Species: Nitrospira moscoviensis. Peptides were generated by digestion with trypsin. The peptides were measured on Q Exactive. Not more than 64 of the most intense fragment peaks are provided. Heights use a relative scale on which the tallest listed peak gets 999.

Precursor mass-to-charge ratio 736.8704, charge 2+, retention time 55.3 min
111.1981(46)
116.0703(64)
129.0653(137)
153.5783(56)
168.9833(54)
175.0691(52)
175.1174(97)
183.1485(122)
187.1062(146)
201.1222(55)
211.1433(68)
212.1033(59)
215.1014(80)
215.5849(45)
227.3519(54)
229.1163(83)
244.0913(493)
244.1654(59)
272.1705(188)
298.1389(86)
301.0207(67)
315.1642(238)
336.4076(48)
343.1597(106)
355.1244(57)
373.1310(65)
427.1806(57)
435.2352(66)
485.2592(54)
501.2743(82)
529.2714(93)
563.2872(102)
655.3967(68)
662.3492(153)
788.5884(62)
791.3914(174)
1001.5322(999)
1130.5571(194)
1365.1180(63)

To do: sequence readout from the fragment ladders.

The precursor, m/z 736.8704 with charge state 2+, has neutral mass 1471.726 Da.

y ladder, read from the C-terminal end, beginning with water plus a proton (19.018):
y1 175.1174: +156.0996 = R
y2 272.1705: +97.0531 = P
y3 435.2352: +163.0647 = Y
y4 563.2872: +128.0520 = Q
y5 662.3492: +99.0620 = V
y6 791.3914: +129.0422 = E
y8 1001.5322: +210.1408 = perhaps L/I + P (order unknown)
y9 1130.5571: +129.0249 = E
Last y ion to whole peptide (MH+): 342.18 = perhaps R + W (order unknown)

The b series is read from the N-terminus and starts from a proton (1.007):
b? 129.0653: +128.0580 = perhaps Q, or A + G (order unknown)
b? 244.0913: +115.0260 = D
b? 343.1597: +99.0684 = V

Result: {128.0580}DVE{210.1408}EVQYPR, incomplete where a mass is shown.

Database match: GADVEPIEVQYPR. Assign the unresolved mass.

The gap of 128.0580 is GA, calculated 128.059.
The gap of 210.1408 is PI, calculated 210.137.
The whole peptide comes to 1471.731 Da, against 1471.726 measured.

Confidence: 99%
Peak assignments:
129.0653  b2
175.1174  y1
183.1485  internal PI-CO
187.1062  internal DV-CO
201.1222  internal VE-CO
211.1433  internal PI
215.1014  internal DV
229.1163  internal VE
244.0913  b3
272.1705  y2
315.1642  a4
343.1597  b4
435.2352  y3
501.2743  y8++
563.2872  y4
662.3492  y5
791.3914  y6
1001.5322  y8
1130.5571  y9